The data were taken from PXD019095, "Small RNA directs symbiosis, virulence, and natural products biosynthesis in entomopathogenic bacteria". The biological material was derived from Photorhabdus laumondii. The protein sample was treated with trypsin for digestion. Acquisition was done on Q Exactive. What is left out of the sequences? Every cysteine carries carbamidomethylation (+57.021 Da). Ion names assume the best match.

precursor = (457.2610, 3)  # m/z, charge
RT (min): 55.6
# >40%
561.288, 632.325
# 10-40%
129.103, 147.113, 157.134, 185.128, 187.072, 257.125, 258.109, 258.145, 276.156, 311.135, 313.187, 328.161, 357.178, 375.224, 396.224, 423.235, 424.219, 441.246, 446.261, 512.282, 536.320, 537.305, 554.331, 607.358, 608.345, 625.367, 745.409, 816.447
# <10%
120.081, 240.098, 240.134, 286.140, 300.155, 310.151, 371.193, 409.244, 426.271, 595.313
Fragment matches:
y1-18 129.10
y1 147.11
int(AL-28) 157.13
int(AL) 185.13
int(AD) 187.07
b2-17 240.10
b2 257.13
int(ADA) 258.11
y2-18 258.15
y2 276.16
int(DAV) 286.14
int(LAD) 300.16
b3-18 310.15
b3-17 311.14
int(QAL) 313.19
b3 328.16
int(ADAV) 357.18
int(ALAD) 371.19
y3 375.22
b4-18 423.24
b4-17 424.22
int(QALL) 426.27
b4 441.25
y4 446.26
b5-18 536.32
b5-17 537.31
b5 554.33
y5 561.29
b6-18 607.36
b6-17 608.35
b6 625.37
y6 632.33
y7 745.41
y8 816.45
Candidate peptides:
1. QQALLALADAVEK, near certain
Formula: C60H104N16O20
Mass error: -0.1 ppm
Share of listed intensity explained: 93%
Backbone bonds with an ion: 11 of 12
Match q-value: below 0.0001
Source protein: Salicylaldehyde dehydrogenase (GPY51_03970, A0A6L9JIT4)
Location: 68-80
Neutral mass: 1368.761 Da
Residues whose order the peaks leave open: none